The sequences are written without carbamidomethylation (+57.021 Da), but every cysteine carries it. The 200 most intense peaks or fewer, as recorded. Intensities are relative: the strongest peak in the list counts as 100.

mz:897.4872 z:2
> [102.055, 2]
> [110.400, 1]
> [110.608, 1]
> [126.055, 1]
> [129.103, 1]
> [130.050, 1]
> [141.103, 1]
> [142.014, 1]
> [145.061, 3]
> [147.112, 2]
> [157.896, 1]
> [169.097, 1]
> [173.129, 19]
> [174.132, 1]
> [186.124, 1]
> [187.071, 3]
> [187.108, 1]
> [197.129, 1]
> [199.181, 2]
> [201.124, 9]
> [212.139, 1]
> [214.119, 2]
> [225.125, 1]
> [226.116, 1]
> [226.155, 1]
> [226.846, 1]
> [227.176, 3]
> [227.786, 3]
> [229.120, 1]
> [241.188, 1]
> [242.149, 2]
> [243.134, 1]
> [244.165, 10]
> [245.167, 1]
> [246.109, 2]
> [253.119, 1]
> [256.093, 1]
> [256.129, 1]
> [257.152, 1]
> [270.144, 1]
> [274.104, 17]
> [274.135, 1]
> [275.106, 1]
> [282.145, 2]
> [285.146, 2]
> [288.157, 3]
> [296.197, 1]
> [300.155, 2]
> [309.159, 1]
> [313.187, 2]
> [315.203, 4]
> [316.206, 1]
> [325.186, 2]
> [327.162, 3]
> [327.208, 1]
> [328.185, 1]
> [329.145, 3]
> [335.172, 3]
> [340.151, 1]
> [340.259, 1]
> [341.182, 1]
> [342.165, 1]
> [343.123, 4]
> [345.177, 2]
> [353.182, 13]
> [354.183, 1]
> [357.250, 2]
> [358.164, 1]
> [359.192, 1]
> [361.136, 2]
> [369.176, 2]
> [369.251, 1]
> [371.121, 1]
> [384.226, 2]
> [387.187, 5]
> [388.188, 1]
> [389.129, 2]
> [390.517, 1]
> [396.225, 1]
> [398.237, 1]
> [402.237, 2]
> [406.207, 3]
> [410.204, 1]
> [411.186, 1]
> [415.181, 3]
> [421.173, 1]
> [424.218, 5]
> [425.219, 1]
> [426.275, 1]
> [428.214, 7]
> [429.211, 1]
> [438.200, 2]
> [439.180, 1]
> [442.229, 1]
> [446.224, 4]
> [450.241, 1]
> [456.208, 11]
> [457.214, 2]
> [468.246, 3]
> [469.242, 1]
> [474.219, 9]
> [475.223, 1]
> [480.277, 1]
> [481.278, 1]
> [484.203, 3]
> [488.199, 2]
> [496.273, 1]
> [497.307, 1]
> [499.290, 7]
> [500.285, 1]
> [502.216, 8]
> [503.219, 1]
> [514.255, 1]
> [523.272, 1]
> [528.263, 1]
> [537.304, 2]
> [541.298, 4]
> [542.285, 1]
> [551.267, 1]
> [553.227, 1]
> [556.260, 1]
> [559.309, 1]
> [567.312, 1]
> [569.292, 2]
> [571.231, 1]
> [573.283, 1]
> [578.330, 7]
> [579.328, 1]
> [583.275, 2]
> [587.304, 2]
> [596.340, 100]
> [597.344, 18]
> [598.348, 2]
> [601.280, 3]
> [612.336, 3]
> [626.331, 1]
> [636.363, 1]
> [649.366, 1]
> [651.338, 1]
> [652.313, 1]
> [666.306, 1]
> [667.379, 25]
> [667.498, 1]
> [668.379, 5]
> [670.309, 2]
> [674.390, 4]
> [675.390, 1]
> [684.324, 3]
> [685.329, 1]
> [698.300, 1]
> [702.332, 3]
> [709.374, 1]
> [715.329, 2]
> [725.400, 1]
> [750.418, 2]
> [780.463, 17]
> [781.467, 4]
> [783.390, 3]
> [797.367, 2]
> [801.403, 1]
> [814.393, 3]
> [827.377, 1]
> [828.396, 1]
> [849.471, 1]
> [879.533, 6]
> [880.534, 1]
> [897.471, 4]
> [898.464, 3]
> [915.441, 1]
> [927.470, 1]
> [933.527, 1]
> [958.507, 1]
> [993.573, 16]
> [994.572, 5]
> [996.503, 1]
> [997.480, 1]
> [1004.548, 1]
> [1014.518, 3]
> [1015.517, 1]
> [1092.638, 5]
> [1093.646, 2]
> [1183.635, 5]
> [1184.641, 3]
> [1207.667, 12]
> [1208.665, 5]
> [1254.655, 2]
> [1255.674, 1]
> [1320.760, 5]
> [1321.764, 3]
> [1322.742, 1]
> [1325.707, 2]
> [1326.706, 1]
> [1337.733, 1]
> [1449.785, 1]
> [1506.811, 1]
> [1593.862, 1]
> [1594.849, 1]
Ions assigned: 102.055: E immonium, 129.103: y1-H2O, 141.103: internal-AP-CO, 145.061: internal-SG, 147.112: y1, 169.097: internal-AP, 173.129: a2, 174.132: a2 M+1, 186.124: internal-VN-CO, 187.071: internal-GE, 201.124: b2, 214.119: internal-VN, 225.125: internal-EI-H2O, 226.155: y2-H2O, 229.120: internal-IN[Deamidated], 243.134: internal-EI, 244.165: y2, 245.167: y2 M+1, 256.093: internal-SGE-H2O, 256.129: internal-PSA, 270.144: b3-H2O, 274.104: internal-SGE, 275.106: internal-SGE M+1, 282.145: internal-PPS, 288.157: b3, 300.155: internal-GEI, 313.187: internal-VNV, 315.203: y3, 316.206: y3 M+1, 327.162: b4-H2O, 328.185: internal-IN[Deamidated]V, 329.145: internal-N[Deamidated]VN, 340.151: internal-EIN[Deamidated]-H2O, 345.177: b4, 353.182: internal-APPS, 354.183: internal-APPS M+1, 358.164: internal-EIN[Deamidated], 384.226: y4-H2O, 387.187: internal-ISGE, 388.188: internal-ISGE M+1, 398.237: internal-NVIA, 402.237: y4, 415.181: internal-GEIN[Deamidated], 426.275: internal-VNVI, 428.214: internal-N[Deamidated]VNV, 442.229: internal-IN[Deamidated]VN, 446.224: a5, 456.208: b5-H2O, 457.214: b5-H2O M+1, 474.219: b5, 475.223: b5 M+1, 481.278: y5-H2O, 499.290: y5, 559.309: a6, 569.292: b6-H2O, 578.330: y6-H2O, 579.328: y6-H2O M+1, 587.304: b6, 596.340: y6, 597.344: y6 M+1, 598.348: y6 M+2, 649.366: y7-H2O, 667.379: y7, 668.379: y7 M+1, 684.324: b7-H2O, 685.329: b7-H2O M+1, 702.332: b7, 725.400: y14++, 780.463: y8, 781.467: y8 M+1, 783.390: b8-H2O, 801.403: b8, 879.533: y9, 880.534: y9 M+1, 915.441: b9, 993.573: y10, 994.572: y10 M+1, 996.503: b10-H2O, 997.480: b10-NH3, 1014.518: b10, 1015.517: b10 M+1, 1092.638: y11, 1093.646: y11 M+1, 1207.667: y12, 1208.665: y12 M+1, 1320.760: y13, 1321.764: y13 M+1, 1449.785: y14, 1506.811: y15, 1593.862: y16
Best hit: SISGEIN[Deamidated]VNVIAPPSAPK
Assignment confidence: confident, 99%
Calculated mass: 1792.9571 Da; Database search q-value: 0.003; Order not shown by the fragments: S1-I2

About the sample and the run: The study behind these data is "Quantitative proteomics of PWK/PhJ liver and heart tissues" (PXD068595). Organism(s): Mus musculus. Sample details: strain: PWK/PhJ; material: heart. Enzyme used for proteolysis: trypsin. Instrument = Orbitrap Exploris 480; fragmentation = HCD.